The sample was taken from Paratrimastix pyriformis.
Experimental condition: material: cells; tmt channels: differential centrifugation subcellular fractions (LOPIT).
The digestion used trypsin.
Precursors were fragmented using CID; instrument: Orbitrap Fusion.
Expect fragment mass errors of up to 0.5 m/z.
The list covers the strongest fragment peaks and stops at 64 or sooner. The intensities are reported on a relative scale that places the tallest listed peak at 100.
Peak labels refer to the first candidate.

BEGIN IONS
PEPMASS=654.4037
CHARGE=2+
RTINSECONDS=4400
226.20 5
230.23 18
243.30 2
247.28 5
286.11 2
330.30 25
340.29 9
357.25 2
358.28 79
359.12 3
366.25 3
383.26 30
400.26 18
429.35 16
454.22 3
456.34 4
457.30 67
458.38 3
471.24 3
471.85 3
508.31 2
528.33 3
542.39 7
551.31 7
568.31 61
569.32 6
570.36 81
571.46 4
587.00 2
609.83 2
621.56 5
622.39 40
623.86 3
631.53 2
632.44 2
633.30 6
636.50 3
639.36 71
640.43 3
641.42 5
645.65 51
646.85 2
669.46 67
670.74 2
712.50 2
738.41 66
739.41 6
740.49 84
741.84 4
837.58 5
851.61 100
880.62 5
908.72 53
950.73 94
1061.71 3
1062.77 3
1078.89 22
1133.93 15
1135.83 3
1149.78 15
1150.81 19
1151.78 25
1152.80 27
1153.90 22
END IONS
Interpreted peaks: 400.26 = y4+, 471.24 = y5+ +A, 568.31 = y6+ +P, 639.36 = y7+ +A, 738.41 = y8+ +V, 851.61 = y9+ +L, 950.73 = y10+ +V, 358.28 = b1+ +[TMT6plex]-Q, 457.30 = b2+ +V, 570.36 = b3+ +L, 669.46 = b4+ +V, 740.49 = b5+ +A, 837.58 = b6+ +P, 908.72 = b7+ +A, 1062.77 = b9+ +PG, 286.11 = y3-NH3+, 383.26 = y4-NH3+, 454.22 = y5-NH3+, 551.31 = y6-NH3+, 622.39 = y7-NH3+, 330.30 = a1+, 429.35 = a2+, 542.39 = a3+, 641.42 = a4+, 712.50 = a5+, 880.62 = a7+, 645.65 = p-H2O++, 359.12 = b1+ isotope, 458.38 = b2+ isotope, 569.32 = y6+ isotope, 571.46 = b3+ isotope, 640.43 = y7+ isotope, 739.41 = y8+ isotope
Call: [TMT6plex]-QVLVAPAPGAR - 0.99
PTMs: a TMT 6/10/11-plex tag on the N-terminus
Theoretical neutral mass: 1306.7924 Da
Precursor error: +0.3 ppm
Explained intensity: 82%
Source protein: peptidylprolyl isomerase (PAPYR_5019, A0ABQ8UNS6)
Organism: Paratrimastix pyriformis
Measured neutral mass: 1306.793 Da